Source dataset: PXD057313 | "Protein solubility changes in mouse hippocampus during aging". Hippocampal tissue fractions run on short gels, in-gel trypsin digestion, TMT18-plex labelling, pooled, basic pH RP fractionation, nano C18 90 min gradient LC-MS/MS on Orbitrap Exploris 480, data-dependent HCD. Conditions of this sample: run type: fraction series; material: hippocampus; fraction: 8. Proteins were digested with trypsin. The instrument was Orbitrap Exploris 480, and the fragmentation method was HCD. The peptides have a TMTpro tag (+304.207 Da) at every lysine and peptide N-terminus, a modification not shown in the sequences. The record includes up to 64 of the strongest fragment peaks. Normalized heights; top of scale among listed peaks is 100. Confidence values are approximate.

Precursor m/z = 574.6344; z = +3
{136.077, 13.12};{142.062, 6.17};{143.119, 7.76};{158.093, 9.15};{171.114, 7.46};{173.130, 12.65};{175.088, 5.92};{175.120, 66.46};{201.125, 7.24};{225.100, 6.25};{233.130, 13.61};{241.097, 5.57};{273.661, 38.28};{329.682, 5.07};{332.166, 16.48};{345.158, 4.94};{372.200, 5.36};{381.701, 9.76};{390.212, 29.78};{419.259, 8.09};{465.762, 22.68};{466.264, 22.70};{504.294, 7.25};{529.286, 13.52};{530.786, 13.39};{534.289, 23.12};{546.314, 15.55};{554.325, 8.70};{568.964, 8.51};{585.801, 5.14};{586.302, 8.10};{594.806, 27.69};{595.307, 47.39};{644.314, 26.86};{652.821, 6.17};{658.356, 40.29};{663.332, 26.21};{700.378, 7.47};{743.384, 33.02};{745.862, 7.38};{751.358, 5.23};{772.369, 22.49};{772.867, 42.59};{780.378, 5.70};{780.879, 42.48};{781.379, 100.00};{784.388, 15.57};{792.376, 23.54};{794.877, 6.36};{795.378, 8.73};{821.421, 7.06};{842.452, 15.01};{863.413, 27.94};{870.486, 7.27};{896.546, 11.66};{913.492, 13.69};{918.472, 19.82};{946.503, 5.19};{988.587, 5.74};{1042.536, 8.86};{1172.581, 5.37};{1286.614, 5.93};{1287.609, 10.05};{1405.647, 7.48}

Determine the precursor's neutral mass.
1720.881 Da, which is the difference m/z − 1.00728 multiplied by 3.

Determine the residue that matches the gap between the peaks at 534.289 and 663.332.
The peaks are 129.043 apart, matching glutamate (E) with residue mass 129.043.

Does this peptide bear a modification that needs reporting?
Nope.

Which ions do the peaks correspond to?
175.120	y1
390.212	y4
546.314	y5
273.661	y5++
465.762	y9++
594.806	y11++
419.259	b1
534.289	b2
663.332	b3
792.376	b4
863.413	b5
158.093	y1-NH3
372.200	y4-H2O
529.286	y5-NH3
644.314	y6-NH3
743.384	y7-NH3
842.452	y8-NH3
913.492	y9-NH3
1042.536	y10-NH3
585.801	y11-H2O++
1286.614	y12-NH3
143.119	int AV-CO
171.114	int AV
466.264	y9++ 13C

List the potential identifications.
NDEEAVVDRGGTR (confidence 0.99)